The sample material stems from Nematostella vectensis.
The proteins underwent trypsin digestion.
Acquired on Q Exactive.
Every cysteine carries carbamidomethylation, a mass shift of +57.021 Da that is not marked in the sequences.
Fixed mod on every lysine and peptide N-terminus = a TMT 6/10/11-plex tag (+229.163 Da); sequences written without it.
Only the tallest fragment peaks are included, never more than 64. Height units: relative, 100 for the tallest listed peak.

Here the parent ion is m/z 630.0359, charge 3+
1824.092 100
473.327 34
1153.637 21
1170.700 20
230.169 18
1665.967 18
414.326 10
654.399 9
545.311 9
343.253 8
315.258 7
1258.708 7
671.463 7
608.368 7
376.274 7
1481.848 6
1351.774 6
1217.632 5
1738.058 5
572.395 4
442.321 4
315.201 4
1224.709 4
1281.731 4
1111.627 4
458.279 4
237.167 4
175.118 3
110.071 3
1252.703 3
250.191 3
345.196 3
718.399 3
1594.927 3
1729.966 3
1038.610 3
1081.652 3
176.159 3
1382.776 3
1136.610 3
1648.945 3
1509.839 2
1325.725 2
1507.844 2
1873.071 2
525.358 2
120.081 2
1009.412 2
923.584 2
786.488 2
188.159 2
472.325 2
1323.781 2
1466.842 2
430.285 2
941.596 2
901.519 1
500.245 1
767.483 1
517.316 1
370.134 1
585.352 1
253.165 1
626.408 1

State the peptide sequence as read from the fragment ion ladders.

The neutral mass of the precursor (m/z 630.0359, 3+) is 1887.086 Da.

y ladder (C-terminus first), start = water + proton (19.018):
y1 376.274: +357.256 = K(+229.16)
y2 473.327: +97.053 = P
y3 572.395: +99.068 = V
y4 671.463: +99.068 = V
y5 786.488: +115.025 = D
y6 901.519: +115.031 = D
y8 1170.700: +269.181 = a mass that would fit L/I + R
Spacing between the final y ion and MH+: 717.39 = a gap that this step does not resolve

Start at 1.007 (a proton) and follow the b series from the N-terminus:
b1 343.253: +342.246 = L/I with the terminal +229.16
b2 442.321: +99.068 = V
b4 718.399: +276.078 = a mass that would fit E + M(+15.99)
b? 1217.632: +499.233 = a gap that this step does not resolve

These singly charged ions give only part of the sequence: LV[gap 276.078][gap 269.181]DDVVPK. Mass does not tell L from I, so L stands for either.

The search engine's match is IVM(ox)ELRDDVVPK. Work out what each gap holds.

M(ox)E accounts for the 276.078 gap (calc. 276.078).
LR accounts for the 269.181 gap (calc. 269.185).
The peptide's calculated mass is 1887.091 Da.

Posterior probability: 99%
Ions assigned:
y1+ +K 376.274
y2+ +P 473.327
y2++ 237.167
y3+ +V 572.395
y4+ +V 671.463
y5+ +D 786.488
y6+ +D 901.519
y8+ +LR 1170.700
b1+ +I 343.253
b2+ +V 442.321
b4+ +M(ox)E 718.399
b8+ 1217.632
y9-H2O+ 1281.731
y10-CH4SO+ 1382.776
y11-CH4SO+ 1481.848
b3-CH4SO+ 525.358
b4-CH4SO+ 654.399
b5-CH4SO+ 767.483
b6-CH4SO+ 923.584
b7-CH4SO+ 1038.610
b8-CH4SO+ 1153.637
b9-CH4SO+ 1252.703
b10-CH4SO+ 1351.774
a1+ 315.258
a2+ 414.326
int. LRDD 500.245
tag ion 230.169